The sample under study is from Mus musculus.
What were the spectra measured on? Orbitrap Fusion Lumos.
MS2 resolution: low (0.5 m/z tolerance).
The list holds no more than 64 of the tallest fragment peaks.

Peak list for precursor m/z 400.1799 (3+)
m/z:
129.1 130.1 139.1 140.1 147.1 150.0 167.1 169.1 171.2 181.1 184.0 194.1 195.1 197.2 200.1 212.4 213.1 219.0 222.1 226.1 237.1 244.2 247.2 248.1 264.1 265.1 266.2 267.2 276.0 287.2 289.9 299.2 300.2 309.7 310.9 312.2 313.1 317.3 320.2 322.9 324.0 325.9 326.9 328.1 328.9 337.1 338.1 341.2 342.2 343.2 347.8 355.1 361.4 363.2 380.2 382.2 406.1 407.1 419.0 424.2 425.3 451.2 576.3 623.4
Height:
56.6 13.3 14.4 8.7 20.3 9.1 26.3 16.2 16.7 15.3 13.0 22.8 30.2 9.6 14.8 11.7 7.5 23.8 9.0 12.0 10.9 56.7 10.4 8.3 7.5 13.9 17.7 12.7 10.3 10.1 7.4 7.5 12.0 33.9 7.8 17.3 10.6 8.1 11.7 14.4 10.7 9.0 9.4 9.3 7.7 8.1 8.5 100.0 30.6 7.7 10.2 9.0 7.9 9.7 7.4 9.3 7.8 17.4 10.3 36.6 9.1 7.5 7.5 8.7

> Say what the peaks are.
147.1 y1 +K | 244.2 y2 +P | 341.2 y3 +P | 325.9 y5 2+ +KT[+79.9663] | 361.4 y6 2+ +A | 129.1 y1-H2O | 424.2 y4-H3PO4 | 184.0 b2-H3PO4 | 264.1 b2-H2O | 380.2 b4-H3PO4 | 451.2 b5-H3PO4 | 226.1 b5-H3PO4 2+ or y2-H2O | 425.3 y4-H3PO4 isotope

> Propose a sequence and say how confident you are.
NS[+79.9663]PVAKT[+79.9663]PPK
Confidence in the match: firm, 99%

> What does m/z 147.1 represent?
m/z 147.1 represents y1, namely the last residue (K), charge 1+.

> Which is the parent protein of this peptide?
Eukaryotic translation initiation factor 4E-binding protein 1 (Eif4ebp1, Q60876), residues 63 to 72.